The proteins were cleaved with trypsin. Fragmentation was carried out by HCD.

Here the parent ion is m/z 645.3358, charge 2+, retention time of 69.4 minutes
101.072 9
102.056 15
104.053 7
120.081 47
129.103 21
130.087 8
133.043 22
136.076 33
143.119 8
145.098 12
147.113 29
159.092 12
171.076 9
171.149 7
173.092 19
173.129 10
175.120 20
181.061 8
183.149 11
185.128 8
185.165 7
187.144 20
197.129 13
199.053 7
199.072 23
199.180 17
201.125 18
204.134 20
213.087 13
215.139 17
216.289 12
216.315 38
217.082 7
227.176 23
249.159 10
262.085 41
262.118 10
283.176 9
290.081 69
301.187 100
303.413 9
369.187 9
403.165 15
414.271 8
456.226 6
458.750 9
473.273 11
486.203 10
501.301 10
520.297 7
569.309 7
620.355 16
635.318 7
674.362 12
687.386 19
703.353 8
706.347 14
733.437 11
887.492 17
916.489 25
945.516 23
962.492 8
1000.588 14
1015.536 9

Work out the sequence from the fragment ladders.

The precursor ion (m/z 645.3358, charge 2+) has a neutral mass of 1288.657 Da.

y ions read from the C-terminal end; the starting point is water plus a proton (19.018):
y1 147.113: +128.095 = K
y2 204.134: +57.021 = G
y3 301.187: +97.053 = P
y4 414.271: +113.084 = L/I
y5 501.301: +87.030 = S
y6 687.386: +186.085 = W
y8 887.492: +200.106 = possibly L/I + S, or T + V
y9 1000.588: +113.096 = L/I
Remainder from the last y ion to MH+: 289.08 = possibly C(+57.02) + E

b series read N-terminus first; origin at a proton (1.007):
b2 290.081: +289.074 = possibly C(+57.02) + E
b3 403.165: +113.084 = L/I

From these steps alone: <gap 289.074>L<gap 200.106>WSLPGK. Read L as L or I.

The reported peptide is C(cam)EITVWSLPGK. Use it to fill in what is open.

- C(cam)E: calculated 289.073, observed 289.074
- TV: calculated 200.116, observed 200.106
The whole peptide comes to 1288.649 Da, against 1288.657 measured.

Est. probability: 99%
Peak assignments: 102.056 = imm E, 129.103 = y1-H2O, 130.087 = y1-NH3, 133.043 = a1, 147.113 = y1, 159.092 = imm W, 204.134 = y2, 262.085 = a2, 283.176 = y3-H2O, 290.081 = b2, 301.187 = y3, 403.165 = b3, 414.271 = y4, 486.203 = b4-H2O, 501.301 = y5, 687.386 = y6, 887.492 = y8, 1000.588 = y9